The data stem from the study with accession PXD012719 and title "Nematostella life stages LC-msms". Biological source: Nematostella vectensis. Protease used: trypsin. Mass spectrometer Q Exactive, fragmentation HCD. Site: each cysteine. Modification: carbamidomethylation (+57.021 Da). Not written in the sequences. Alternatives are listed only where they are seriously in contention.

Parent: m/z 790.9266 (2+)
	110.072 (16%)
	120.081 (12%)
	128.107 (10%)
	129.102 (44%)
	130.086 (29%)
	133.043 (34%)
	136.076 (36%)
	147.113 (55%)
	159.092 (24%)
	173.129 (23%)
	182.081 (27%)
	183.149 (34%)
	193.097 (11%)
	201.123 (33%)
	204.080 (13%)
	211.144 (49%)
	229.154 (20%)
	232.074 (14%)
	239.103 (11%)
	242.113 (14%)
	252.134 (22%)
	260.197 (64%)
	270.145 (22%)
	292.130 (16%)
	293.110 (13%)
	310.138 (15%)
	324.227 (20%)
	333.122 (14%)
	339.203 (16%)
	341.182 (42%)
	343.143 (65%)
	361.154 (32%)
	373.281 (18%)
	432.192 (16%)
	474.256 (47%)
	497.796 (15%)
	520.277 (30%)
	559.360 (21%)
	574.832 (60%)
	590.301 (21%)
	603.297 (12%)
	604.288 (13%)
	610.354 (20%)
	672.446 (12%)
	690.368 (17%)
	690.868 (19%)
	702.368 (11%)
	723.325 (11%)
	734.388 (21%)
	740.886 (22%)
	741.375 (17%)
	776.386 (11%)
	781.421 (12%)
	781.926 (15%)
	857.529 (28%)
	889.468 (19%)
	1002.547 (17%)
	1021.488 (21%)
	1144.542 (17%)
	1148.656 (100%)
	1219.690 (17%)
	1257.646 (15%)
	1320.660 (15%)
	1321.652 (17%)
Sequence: IPILNDNVVEPTEK
Confidence: firm
Chemical formula: C70H117N17O24
Calculated mass: 1579.8457 Da
Bond coverage: 8 of 13
Observed mass: 1579.839 Da
Ion assignments: {"y1": 147.113, "b2": 211.144, "y4": 474.256, "y1-18": 129.102, "a2": 183.149, "y1-17": 130.086, "y13^2": 734.388, "b3": 324.227, "y10": 1144.542, "precursor-18^2": 781.926, "y5": 603.297, "y6": 702.368}